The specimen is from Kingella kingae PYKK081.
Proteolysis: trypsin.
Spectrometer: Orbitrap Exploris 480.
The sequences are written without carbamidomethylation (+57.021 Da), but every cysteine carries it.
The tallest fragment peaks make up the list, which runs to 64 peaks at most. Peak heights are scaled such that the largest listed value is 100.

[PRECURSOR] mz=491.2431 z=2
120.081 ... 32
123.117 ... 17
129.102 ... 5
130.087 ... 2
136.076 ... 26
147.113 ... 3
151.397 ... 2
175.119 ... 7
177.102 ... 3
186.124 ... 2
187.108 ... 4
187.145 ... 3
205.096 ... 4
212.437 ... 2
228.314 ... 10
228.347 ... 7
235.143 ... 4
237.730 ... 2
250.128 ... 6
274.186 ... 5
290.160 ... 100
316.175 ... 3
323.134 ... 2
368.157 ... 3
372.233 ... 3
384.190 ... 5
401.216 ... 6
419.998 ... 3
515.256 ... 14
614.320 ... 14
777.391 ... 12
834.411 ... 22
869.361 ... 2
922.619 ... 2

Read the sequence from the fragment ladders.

Precursor m/z = 491.2431, charge = 2+, neutral mass = 980.472 Da.

In the y series, reading runs from the C-terminus and begins at water plus a proton (19.018):
y1 175.119: +156.101 = R
y3 401.216: +226.097 = a mass that would fit E + P
y4 515.256: +114.040 = N
y5 614.320: +99.064 = V
y6 777.391: +163.071 = Y
y7 834.411: +57.020 = G
The whole peptide (MH+) lies 147.07 above the last y ion, matching F

The b-ion series, read from the N-terminus, with a start of 1.007 (one proton):
b2 205.096: +204.089 = a mass that would fit F + G
b3 368.157: +163.061 = Y

The steps fix FGYVN<gap 226.097>R, where a mass stands for residues that they leave open.

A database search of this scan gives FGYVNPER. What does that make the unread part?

PE accounts for the 226.097 gap (calc. 226.095).
Total: 980.472 Da calculated, 980.472 Da from the precursor.

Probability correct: 99%
Interpreted peaks: y1 +R at 175.119 | y3 +PE at 401.216 | y4 +N at 515.256 | y5 +V at 614.320 | y6 +Y at 777.391 | y7 +G at 834.411 | b2 +FG at 205.096 | b3 +Y at 368.157 | y3-NH3 at 384.190 | a2 at 177.102 | imm F at 120.081 | imm Y at 136.076